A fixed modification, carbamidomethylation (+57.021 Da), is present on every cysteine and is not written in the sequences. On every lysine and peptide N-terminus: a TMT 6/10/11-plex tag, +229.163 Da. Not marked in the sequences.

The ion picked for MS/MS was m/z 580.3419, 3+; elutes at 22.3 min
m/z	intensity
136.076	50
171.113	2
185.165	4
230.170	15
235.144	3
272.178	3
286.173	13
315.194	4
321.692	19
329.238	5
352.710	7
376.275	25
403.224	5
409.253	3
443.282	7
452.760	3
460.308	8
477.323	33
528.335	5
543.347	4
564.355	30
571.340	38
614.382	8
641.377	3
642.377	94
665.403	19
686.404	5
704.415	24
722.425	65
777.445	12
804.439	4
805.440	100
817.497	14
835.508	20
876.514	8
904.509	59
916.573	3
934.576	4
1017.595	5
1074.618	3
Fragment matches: 376.275 y1 | 477.323 y2 | 564.355 y3 | 665.403 y4 | 722.425 y5 | 835.508 y6 | 934.576 y7 | 329.238 b1 | 443.282 b2 | 571.340 b3 | 642.377 b4 | 805.440 b5 | 904.509 b6 | 1017.595 b7 | 1074.618 b8 | 704.415 y5-H2O | 352.710 y5-H2O²⁺ | 817.497 y6-H2O | 409.253 y6-H2O²⁺ | 916.573 y7-H2O | 543.347 a3 | 614.382 a4 | 777.445 a5 | 876.514 a6 | 171.113 internal-IG | 136.076 Y immonium | 230.170 whole tag
Candidate peptides:
- VNQAYVIGTSTK (high, 99%)
Modifications: only the fixed ones; Share of listed intensity explained: 89%; Cleavages seen: 11 of 11; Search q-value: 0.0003; Measured neutral mass: 1738.004 Da

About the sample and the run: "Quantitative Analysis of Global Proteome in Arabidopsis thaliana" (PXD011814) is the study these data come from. Sample origin: Arabidopsis thaliana. Conditions of this sample: material: seedling. Cleaved with trypsin. Mass spectrometer: Q Exactive. Fragmentation method: HCD.